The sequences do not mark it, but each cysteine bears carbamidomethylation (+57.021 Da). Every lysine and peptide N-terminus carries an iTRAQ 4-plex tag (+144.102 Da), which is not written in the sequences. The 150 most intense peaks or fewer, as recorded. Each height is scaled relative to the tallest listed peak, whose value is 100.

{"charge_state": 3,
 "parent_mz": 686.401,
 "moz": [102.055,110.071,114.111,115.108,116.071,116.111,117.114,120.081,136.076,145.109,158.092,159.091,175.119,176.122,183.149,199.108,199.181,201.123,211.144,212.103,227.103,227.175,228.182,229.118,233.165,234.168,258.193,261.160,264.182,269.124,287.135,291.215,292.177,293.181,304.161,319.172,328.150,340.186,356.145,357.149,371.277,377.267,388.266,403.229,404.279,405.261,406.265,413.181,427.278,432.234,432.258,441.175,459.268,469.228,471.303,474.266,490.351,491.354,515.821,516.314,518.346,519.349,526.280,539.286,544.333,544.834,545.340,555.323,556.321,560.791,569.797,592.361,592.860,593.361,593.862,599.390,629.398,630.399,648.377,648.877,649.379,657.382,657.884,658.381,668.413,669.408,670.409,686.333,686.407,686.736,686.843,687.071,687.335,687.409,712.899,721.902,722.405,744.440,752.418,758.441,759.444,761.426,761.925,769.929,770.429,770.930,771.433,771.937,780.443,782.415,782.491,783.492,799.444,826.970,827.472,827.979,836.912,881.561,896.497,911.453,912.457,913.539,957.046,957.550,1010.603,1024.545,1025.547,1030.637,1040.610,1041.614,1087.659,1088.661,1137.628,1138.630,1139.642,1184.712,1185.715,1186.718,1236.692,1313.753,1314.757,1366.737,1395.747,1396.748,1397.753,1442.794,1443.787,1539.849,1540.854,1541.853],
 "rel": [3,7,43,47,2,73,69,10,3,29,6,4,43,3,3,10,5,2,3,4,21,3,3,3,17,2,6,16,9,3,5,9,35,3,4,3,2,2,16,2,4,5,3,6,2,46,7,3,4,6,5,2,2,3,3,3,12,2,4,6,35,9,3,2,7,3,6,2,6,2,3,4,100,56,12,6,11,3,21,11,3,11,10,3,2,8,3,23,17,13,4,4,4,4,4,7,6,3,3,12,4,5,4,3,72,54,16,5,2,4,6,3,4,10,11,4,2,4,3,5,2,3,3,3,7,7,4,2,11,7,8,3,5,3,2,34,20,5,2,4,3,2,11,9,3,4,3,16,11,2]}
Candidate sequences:
#1 FLLPEEPGKELIVER, probability 0.99
Calculated monoisotopic mass: 2056.1812 Da
Source protein: Equatorin (Eqtn, Q9D9V2)
Residues: 300-314
Species: Mus musculus
Observed mass: 2056.181 Da
Order not fixed by the main ion series: none
Peak identities: 102.055 -> immonium E | 114.111 -> reporter | 115.108 -> reporter | 116.111 -> reporter | 117.114 -> reporter | 120.081 -> immonium F | 145.109 -> cleaved tag | 158.092 -> y1-NH3 | 175.119 -> y1 | 176.122 -> y1 iso1 | 183.149 -> internal LP-CO | 199.108 -> internal PE-CO | 199.181 -> internal LL-CO | 201.123 -> internal VE-CO | 211.144 -> internal LP | 227.103 -> internal PE | 227.175 -> internal LL | 229.118 -> internal VE | 264.182 -> a1 | 287.135 -> y2-NH3 | 292.177 -> b1 | 293.181 -> b1 iso1 | 304.161 -> y2 | 340.186 -> internal LPE | 356.145 -> internal PEE | 357.149 -> internal PEE iso1 | 377.267 -> a2 | 403.229 -> y3 | 405.261 -> b2 | 406.265 -> b2 iso1 | 427.278 -> internal PGK | 459.268 -> internal GKE | 469.228 -> internal LPEE | 490.351 -> a3 | 491.354 -> a3 iso1 | 515.821 -> y7++ | 516.314 -> y4 | 518.346 -> b3 | 519.349 -> b3 iso1 | 544.333 -> y8++ | 544.834 -> y8++ iso1 | 556.321 -> internal EPGK | 592.860 -> y9++ | 593.361 -> y9++ iso1 | 593.862 -> y9++ iso2 | 629.398 -> y5 | 630.399 -> y5 iso1 | 648.377 -> y10-H2O++ | 648.877 -> y10-H2O++ iso1 | 649.379 -> y10-H2O++ iso2 | 657.382 -> y10++ | 657.884 -> y10++ iso1 | 658.381 -> y10++ iso2 | 669.408 -> internal PGKEL | 670.409 -> internal PGKEL iso1 | 712.899 -> y11-H2O++ | 721.902 -> y11++ | 722.405 -> y11++ iso1 | 744.440 -> b5 | 758.441 -> y6 | 759.444 -> y6 iso1 | 761.426 -> y12-H2O++ | 761.925 -> y12-H2O++ iso1 | 770.429 -> y12++ | 770.930 -> y12++ iso1 | 771.433 -> y12++ iso2 | 771.937 -> y12++ iso3 | 782.415 -> internal PEEPGK | 782.491 -> internal PGKELI | 783.492 -> internal PGKELI iso1 | 826.970 -> y13++ | 827.472 -> y13++ iso1 | 827.979 -> y13++ iso2 | 1030.637 -> y7 | 1087.659 -> y8 | 1088.661 -> y8 iso1 | 1184.712 -> y9 | 1185.715 -> y9 iso1 | 1186.718 -> y9 iso2 | 1313.753 -> y10 | 1314.757 -> y10 iso1 | 1442.794 -> y11 | 1443.787 -> y11 iso1 | 1539.849 -> y12 | 1540.854 -> y12 iso1 | 1541.853 -> y12 iso2

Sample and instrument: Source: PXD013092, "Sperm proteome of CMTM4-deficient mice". Source species: Mus musculus. Sample conditions: material: sperm; itraq mix: Cmtm4 knockout and wild type. The digest was prepared with trypsin. Note that the instrument was Q Exactive.